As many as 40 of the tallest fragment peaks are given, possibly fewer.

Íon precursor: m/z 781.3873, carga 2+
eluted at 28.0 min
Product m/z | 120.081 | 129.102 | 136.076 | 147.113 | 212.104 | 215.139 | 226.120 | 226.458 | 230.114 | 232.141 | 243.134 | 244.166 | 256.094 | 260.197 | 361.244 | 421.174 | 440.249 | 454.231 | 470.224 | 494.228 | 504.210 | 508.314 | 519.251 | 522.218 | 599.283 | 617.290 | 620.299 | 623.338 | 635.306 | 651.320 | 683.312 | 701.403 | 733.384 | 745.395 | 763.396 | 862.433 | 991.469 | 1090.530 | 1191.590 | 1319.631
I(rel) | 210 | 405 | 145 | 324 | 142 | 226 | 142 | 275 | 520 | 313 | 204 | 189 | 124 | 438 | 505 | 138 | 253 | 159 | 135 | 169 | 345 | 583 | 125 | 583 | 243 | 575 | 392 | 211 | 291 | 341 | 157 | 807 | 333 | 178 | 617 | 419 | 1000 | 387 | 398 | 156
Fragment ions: {"y2": 232.141, "y5": 519.251, "y6": 620.299, "y7": 733.384, "y8": 862.433, "y9": 991.469, "y10": 1090.530, "y11": 1191.590, "y12": 1319.631, "b2": 243.134, "y12-H2O^2+": 651.320, "b4-H2O": 454.231, "a2": 215.139}
Top candidate: LEQTVEEITTADGR
How sure: 0.99
Calculated monoisotopic mass: 1560.7631 Da
Bond coverage: 9 of 13
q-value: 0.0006
Order taken from the database: L1-E2, T10-D12, G13-R14

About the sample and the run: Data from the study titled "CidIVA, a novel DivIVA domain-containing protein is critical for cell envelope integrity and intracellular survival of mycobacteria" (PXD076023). The proteins had been digested by trypsin. Instrument = orbitrap; fragmentation = HCD.